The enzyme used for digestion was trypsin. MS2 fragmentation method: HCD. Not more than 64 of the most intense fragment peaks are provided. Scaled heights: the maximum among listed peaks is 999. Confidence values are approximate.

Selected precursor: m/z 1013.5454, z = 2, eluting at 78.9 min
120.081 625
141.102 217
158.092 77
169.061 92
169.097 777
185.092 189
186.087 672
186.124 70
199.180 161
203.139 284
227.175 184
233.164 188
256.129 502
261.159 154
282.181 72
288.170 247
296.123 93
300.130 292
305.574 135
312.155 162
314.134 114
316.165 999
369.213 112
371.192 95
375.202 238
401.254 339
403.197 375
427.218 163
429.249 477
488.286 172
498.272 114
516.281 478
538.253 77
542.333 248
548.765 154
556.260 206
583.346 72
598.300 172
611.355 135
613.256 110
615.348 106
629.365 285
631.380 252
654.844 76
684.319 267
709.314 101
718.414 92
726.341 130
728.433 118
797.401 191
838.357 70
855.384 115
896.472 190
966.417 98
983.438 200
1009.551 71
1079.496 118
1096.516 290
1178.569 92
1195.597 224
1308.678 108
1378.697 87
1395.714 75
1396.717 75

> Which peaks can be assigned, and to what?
{"internal PAF": 316.165, "b2": 186.087, "immonium F": 120.081, "internal SPA": 256.129, "internal PAFI": 429.249, "internal SPAF": 403.197, "b3": 300.130, "b10": 1096.516, "y2": 203.139, "internal PSELEQ": 684.319, "y6": 631.380, "internal PAFIL": 542.333, "b11": 1195.597, "internal PSELE": 556.260, "b9": 983.438, "internal PSEL": 427.218, "b7": 726.341, "b10-NH3": 1079.496, "b8": 855.384, "internal PSE": 314.134, "internal LSPA": 369.213, "b6": 613.256, "b12": 1308.678, "b7-NH3": 709.314, "b9-NH3": 966.417, "internal LEQ": 371.192, "internal PSE-H2O": 296.123, "b11-NH3": 1178.569, "y7": 718.414, "b2-NH3": 169.061, "a2": 158.092, "b13 isotope": 1396.717, "b13": 1395.714, "b8-NH3": 838.357}

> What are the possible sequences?
NANPSELEQIVLSPAFILA (secure, 99%)

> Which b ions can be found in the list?
b2, b3, b6, b7, b8, b9, b10, b11, b12 and b13.